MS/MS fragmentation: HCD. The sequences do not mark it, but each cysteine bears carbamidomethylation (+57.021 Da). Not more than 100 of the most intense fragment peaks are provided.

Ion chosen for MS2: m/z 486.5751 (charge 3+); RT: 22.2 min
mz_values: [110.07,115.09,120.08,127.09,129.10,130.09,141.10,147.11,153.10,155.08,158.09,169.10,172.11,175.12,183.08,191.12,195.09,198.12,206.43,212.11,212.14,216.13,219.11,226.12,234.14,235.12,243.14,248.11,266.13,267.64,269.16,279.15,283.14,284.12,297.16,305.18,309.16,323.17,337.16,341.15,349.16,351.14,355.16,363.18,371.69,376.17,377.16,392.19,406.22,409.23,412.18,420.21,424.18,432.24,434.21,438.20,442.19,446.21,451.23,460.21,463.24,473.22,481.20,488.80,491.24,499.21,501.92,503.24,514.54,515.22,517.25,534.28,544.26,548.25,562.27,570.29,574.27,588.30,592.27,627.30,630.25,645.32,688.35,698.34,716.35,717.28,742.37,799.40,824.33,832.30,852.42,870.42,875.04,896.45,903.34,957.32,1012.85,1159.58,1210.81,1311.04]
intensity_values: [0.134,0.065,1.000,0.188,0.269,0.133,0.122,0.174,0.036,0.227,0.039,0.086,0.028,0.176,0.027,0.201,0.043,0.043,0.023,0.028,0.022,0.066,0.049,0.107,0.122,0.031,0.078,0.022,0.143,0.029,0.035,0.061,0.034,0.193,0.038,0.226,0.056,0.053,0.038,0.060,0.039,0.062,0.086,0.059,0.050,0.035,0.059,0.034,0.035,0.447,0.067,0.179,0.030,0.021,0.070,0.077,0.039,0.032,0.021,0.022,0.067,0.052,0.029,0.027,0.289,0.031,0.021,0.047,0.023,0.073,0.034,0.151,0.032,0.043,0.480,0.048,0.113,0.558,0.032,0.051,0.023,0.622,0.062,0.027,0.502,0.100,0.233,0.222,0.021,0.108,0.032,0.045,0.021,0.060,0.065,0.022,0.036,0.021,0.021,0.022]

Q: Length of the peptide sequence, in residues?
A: Peptide length = 16 residues.

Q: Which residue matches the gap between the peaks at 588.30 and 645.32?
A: The peaks are 57.02 apart, matching glycine (G) with residue mass 57.02.

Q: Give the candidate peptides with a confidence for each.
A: APQHGAPGPGPADASK
Assignment confidence: 0.99

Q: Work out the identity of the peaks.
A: 147.11: y(1), 234.14: y(2), 305.18: y(3), 420.21: y(4), 588.30: y(6), 645.32: y(7), 742.37: y(8), 371.69: y(8)++, 799.40: y(9), 896.45: y(10), 169.10: b(2), 297.16: b(3), 434.21: b(4), 491.24: b(5), 562.27: b(6), 716.35: b(8), 870.42: b(10), 129.10: y(1)-H2O, 130.09: y(1)-NH3, 216.13: y(2)-H2O, 570.29: y(6)-H2O, 627.30: y(7)-H2O, 363.18: y(8)-NH3++, 279.15: b(3)-H2O, 473.22: b(5)-H2O, 544.26: b(6)-H2O, 698.34: b(8)-H2O, 852.42: b(10)-H2O, 141.10: a(2), 269.16: a(3), 406.22: a(4), 463.24: a(5), 534.28: a(6), 688.35: a(8), 127.09: PG-CO internal, 155.08: PG internal, 195.09: HG internal, 198.12: PQ-CO internal, 226.12: PQ internal, 266.13: QH internal, 283.14: GAPG internal, 284.12: PAD internal, 309.16: PGPG internal, 323.17: APGP internal, 341.15: GPAD internal, 355.16: PADA internal, 438.20: PGPAD internal, 442.19: PADAS internal, 110.07: H immonium

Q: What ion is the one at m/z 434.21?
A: The ion b(4) gives the peak at m/z 434.21; it corresponds to the first 4 residues (APQH), charge 1+.